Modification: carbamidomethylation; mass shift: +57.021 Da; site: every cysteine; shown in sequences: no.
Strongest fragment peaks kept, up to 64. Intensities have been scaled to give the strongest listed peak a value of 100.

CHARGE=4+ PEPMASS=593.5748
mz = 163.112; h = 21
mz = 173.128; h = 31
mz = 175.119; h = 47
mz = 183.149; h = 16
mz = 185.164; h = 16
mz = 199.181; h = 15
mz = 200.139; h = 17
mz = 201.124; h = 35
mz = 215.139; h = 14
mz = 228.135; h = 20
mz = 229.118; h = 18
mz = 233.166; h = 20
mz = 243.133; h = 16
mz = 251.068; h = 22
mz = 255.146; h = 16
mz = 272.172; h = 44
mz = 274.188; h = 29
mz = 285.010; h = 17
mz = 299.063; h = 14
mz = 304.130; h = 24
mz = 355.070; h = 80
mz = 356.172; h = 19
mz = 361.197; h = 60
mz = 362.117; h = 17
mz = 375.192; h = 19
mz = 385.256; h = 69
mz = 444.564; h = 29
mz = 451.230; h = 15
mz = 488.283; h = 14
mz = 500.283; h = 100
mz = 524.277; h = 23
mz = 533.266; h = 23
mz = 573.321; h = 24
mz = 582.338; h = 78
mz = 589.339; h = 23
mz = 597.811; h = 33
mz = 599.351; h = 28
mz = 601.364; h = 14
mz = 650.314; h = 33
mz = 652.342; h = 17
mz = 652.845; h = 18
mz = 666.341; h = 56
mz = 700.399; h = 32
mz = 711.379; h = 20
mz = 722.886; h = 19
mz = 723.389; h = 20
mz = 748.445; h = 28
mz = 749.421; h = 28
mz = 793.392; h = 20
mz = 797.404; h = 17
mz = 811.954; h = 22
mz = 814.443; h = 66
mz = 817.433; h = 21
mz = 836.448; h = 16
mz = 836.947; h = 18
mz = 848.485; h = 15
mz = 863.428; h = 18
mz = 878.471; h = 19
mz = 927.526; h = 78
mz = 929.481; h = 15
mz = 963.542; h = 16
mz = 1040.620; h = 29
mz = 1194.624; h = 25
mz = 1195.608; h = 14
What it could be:
* ELLTRSNIIDCLADEAILRR - 90%
Modifications: only the fixed ones | Chemical formula: C100H175N31O33S | Monoisotopic mass: 2370.2689 Da | Matched intensity: 25% | Bonds covered: 6 of 19 | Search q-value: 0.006 | Neutral mass: 2370.270 Da | Stretches of unproven order: E1-L2, L3-S6, D10-R19
Explained peaks:
mz,ion
175.119,y1
215.139,a2
243.133,b2
444.564,y11+++
666.341,y11++
700.399,b6
722.886,y12++
723.389,y12++ M+1
814.443,b7
836.448,y14++
836.947,y14++ M+1
863.428,b15-H2O++
927.526,b8
1040.620,b9

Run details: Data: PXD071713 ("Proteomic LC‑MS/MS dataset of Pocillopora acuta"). The sample was sourced from Pocillopora acuta. The peptides come from proteins digested with trypsin. Fragment spectra were generated by HCD and measured on Q Exactive HF.